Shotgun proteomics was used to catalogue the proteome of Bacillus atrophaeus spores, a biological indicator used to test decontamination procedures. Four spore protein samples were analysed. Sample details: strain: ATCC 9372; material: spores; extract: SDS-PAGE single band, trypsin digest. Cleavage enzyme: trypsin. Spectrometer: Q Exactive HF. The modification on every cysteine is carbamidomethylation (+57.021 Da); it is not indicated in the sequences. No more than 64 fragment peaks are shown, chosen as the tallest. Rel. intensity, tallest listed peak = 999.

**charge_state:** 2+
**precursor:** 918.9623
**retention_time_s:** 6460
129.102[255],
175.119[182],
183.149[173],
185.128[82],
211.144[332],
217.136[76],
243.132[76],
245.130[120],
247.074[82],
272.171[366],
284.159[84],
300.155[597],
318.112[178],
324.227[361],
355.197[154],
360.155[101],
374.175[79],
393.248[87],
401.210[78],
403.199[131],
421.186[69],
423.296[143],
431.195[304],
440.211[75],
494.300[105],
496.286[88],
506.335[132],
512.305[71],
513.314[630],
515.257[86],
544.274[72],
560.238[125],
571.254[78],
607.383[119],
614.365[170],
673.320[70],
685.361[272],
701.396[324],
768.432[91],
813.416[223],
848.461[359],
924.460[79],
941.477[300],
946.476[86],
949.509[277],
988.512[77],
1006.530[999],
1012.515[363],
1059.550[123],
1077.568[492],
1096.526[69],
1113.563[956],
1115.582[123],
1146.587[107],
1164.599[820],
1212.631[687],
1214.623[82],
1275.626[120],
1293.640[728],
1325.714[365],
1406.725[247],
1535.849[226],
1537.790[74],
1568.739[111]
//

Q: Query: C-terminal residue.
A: Arginine, written R.

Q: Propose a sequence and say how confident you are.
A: IADMLESAGTFSTPLQR
Match confidence: high, 99%

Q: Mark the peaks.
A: 175.119 y1+; 183.149 int. PL-CO; 185.128 b2+; 211.144 int. PL; 217.136 int. ML-CO; 243.132 int. LE; 245.130 int. ML; 247.074 int. DM; 300.155 b3+; 318.112 int. ADM; 360.155 int. DML; 374.175 int. MLE; 403.199 a4+; 431.195 b4+; 496.286 y4-NH3+; 513.314 y4+; 544.274 b5+; 614.365 y5+; 673.320 b6+; 701.396 y6+; 848.461 y7+; 949.509 y8+; 988.512 y9-H2O+; 1006.530 y9+; 1059.550 y10-H2O+; 1077.568 y10+; 1146.587 y11-H2O+; 1164.599 y11+; 1275.626 y12-H2O+; 1293.640 y12+; 1406.725 y13+
Likely interfering peptide: TSLPLLVTAQQGLNEPR [z=2] - 272.171 y2+; 512.305 b5+; 515.257 y4+; 685.361 y6+; 813.416 y7+; 941.477 y8+; 1012.515 y9+; 1113.563 y10+; 1212.631 y11+; 1325.714 y12+; 1535.849 y14+